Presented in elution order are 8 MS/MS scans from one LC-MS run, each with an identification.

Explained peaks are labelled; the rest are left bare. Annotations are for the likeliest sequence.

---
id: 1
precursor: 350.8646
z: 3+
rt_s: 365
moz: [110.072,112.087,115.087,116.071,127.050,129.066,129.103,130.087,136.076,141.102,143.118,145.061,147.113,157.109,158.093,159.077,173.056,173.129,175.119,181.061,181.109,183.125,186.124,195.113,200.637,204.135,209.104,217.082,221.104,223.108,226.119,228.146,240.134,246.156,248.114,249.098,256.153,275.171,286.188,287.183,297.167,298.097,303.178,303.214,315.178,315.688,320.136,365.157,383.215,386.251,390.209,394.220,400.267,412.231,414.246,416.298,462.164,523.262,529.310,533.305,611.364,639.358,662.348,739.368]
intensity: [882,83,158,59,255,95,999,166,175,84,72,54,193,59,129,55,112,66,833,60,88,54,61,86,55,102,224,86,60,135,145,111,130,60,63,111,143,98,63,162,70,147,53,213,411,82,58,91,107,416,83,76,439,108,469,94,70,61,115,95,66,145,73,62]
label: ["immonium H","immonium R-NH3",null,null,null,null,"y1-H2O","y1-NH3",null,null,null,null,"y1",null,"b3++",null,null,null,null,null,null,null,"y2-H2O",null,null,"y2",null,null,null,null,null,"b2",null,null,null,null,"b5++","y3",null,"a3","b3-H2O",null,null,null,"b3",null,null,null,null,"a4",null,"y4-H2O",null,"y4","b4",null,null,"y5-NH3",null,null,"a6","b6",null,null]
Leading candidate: RASVPQHAGK (confidence 99%)
Theoretical neutral mass: 1049.5730 Da | Matched intensity: 48% | Precursor neutral mass: 1049.572 Da

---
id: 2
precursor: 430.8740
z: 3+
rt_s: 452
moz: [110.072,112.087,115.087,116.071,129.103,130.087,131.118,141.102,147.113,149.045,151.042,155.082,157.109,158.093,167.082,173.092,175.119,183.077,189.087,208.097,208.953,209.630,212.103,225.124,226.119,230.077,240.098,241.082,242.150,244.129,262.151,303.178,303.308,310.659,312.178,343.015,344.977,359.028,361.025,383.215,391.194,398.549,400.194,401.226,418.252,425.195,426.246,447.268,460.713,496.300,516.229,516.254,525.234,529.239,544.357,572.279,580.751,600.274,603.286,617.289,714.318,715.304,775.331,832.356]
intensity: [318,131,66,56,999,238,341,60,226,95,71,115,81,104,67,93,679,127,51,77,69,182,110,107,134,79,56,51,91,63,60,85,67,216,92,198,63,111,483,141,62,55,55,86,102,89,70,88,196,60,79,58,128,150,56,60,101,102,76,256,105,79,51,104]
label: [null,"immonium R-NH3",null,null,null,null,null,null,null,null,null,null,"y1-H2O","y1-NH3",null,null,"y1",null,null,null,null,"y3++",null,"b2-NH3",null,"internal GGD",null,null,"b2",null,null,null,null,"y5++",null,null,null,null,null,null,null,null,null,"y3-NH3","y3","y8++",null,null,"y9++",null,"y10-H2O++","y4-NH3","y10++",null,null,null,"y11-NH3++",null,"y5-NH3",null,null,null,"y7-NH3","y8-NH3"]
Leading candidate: LQEAGGDSDSRR (confidence 99%)
Theoretical neutral mass: 1289.5960 Da | Matched intensity: 31% | Precursor neutral mass: 1289.600 Da

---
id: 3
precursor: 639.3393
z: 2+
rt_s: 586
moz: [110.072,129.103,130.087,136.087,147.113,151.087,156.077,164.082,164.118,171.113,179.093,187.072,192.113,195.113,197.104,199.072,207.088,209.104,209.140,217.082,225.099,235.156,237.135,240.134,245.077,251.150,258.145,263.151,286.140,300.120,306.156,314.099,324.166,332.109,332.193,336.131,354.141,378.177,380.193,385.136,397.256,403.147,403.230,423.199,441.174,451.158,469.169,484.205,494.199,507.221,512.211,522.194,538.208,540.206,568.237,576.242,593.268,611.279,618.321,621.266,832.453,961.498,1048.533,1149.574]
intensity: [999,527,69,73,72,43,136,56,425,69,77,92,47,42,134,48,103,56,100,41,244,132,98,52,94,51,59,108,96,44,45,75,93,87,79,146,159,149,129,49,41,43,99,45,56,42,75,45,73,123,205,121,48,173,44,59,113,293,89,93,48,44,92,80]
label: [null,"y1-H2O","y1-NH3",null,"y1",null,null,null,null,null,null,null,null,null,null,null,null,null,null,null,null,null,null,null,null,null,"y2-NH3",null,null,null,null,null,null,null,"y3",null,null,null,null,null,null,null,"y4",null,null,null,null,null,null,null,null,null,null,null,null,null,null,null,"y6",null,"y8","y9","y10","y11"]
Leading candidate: KTSETLSQAGQK (confidence 90%)
Theoretical neutral mass: 1276.6623 Da | Matched intensity: 17% | Precursor neutral mass: 1276.664 Da

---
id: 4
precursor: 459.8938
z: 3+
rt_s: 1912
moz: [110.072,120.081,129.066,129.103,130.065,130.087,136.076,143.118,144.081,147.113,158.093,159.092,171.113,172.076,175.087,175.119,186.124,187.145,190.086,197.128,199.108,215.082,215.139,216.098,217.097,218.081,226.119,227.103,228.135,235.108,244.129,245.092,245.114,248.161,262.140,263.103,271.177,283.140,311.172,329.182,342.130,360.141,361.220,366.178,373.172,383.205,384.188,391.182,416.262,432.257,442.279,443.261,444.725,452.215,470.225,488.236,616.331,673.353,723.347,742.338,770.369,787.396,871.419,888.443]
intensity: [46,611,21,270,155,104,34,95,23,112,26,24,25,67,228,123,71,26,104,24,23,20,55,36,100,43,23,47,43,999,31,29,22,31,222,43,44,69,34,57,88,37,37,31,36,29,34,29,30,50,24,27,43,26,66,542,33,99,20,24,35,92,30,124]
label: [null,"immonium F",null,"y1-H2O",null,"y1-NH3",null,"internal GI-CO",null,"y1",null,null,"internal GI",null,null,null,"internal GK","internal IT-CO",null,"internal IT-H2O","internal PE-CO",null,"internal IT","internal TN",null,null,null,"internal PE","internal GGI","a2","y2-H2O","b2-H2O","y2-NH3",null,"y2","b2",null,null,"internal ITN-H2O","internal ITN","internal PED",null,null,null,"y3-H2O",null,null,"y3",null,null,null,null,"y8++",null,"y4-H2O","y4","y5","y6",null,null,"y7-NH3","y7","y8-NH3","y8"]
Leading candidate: DFGGITNGKPEDK (confidence 99%)
Theoretical neutral mass: 1376.6572 Da | Matched intensity: 73% | Precursor neutral mass: 1376.660 Da

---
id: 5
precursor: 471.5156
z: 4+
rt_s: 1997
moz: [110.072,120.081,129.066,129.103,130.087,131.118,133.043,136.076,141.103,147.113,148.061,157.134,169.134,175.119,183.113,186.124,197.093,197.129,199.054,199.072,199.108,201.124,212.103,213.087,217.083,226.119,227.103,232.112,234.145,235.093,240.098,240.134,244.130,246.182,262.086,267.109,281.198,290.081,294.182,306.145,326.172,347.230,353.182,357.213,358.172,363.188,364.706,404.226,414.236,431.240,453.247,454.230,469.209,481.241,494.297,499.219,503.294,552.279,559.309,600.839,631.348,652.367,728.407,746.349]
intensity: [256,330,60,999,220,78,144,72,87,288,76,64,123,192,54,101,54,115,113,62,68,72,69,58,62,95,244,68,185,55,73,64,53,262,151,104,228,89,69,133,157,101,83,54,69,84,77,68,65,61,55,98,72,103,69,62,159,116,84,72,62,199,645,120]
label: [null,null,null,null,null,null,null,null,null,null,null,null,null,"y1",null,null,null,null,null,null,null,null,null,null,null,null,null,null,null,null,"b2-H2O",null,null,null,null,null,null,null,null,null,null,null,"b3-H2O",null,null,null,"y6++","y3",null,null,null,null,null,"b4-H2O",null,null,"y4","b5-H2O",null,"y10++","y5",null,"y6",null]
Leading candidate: QEIQALKDTKPQVQTR (confidence 90%)
Theoretical neutral mass: 1882.0272 Da | Matched intensity: 20% | Precursor neutral mass: 1882.033 Da

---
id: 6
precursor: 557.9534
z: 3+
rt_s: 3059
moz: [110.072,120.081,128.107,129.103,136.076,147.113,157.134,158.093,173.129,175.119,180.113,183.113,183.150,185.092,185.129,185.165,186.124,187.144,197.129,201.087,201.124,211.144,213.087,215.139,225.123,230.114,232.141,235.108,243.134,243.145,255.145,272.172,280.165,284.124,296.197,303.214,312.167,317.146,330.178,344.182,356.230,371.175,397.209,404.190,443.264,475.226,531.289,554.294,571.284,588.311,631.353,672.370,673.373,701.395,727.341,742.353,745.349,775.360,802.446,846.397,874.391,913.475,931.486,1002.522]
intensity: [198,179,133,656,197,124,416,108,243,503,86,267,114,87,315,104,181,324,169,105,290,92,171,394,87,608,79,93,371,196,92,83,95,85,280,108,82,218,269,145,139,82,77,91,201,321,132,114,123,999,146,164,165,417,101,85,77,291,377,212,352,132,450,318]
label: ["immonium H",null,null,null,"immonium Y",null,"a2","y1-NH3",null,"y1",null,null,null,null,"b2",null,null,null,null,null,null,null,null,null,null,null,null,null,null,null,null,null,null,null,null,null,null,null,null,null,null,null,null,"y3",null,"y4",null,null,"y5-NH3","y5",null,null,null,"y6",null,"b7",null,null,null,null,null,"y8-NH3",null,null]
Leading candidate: IAAHEGYTQIIANDR (confidence 95%)
Theoretical neutral mass: 1670.8376 Da | Matched intensity: 28% | Precursor neutral mass: 1670.838 Da

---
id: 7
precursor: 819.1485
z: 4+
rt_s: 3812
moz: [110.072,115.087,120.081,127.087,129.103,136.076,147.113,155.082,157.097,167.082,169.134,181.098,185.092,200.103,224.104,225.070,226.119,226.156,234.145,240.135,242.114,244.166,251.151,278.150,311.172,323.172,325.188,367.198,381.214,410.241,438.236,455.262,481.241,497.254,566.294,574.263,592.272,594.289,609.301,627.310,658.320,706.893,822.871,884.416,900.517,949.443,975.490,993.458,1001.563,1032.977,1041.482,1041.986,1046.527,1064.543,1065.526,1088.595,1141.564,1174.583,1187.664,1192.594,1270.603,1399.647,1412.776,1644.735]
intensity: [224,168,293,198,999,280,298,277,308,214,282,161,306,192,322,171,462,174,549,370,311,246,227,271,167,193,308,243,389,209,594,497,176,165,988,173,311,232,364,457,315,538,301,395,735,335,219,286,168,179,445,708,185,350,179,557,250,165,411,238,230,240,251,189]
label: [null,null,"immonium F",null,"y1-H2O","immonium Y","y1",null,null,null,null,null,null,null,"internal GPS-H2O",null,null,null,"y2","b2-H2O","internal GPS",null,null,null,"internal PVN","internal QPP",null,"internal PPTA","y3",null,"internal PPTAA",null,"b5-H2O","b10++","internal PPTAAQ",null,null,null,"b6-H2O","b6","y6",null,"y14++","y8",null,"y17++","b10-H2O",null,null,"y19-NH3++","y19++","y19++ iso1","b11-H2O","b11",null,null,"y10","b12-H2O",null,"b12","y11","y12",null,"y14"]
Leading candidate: EKGPSQPPTAAQPSGPVNMEETRPEGGYFSK (confidence 90%)
Theoretical neutral mass: 3272.5408 Da | Matched intensity: 58% | Precursor neutral mass: 3272.565 Da

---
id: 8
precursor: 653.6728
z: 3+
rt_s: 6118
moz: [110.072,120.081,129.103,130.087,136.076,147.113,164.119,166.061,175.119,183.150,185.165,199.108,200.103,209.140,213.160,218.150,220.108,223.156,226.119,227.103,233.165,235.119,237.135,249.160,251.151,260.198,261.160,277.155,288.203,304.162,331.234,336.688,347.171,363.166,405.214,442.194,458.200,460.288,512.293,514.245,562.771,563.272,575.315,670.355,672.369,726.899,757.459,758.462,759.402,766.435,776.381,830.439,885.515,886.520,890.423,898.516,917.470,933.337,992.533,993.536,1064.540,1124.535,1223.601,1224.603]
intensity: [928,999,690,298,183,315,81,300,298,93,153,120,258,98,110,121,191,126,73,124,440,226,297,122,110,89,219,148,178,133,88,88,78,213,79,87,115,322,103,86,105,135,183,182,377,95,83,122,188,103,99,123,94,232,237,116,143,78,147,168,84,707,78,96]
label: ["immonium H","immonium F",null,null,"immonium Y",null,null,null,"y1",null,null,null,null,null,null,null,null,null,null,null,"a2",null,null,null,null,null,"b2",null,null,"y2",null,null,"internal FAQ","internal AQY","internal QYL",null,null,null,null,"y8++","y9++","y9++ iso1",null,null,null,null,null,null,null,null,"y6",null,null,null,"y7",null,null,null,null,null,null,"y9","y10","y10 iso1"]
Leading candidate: IFAQYLVPHNLETEER (confidence 99%)
Theoretical neutral mass: 1957.9898 Da | Matched intensity: 40% | Precursor neutral mass: 1957.997 Da
Likely interfering peptide: KVTSVVFHPSQELVFSASPDATIR/4 at m/z 654.60, with 288.20 = y2, 460.29 = y4, 575.32 = y5, 672.37 = y6, 759.40 = y7, 830.44 = y8, 898.52 = b8, 917.47 = y9, 1064.54 = y10

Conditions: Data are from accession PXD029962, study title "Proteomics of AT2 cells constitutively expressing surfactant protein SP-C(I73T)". Sample source (organism): Mus musculus. AT2 cells isolated, proteins extracted by MPLEx, reduced, alkylated, trypsin digested, C18 desalted; nanoLC (70 cm C18) on Q Exactive HF-X, data-dependent HCD, label-free. Recorded for this sample: strain: C57BL/6J; material: isolated lung alveolar type 2 cells; genotype: Sftpc I73T knock-in (I73T/CreERT). The proteins underwent trypsin digestion. Fragmentation = HCD.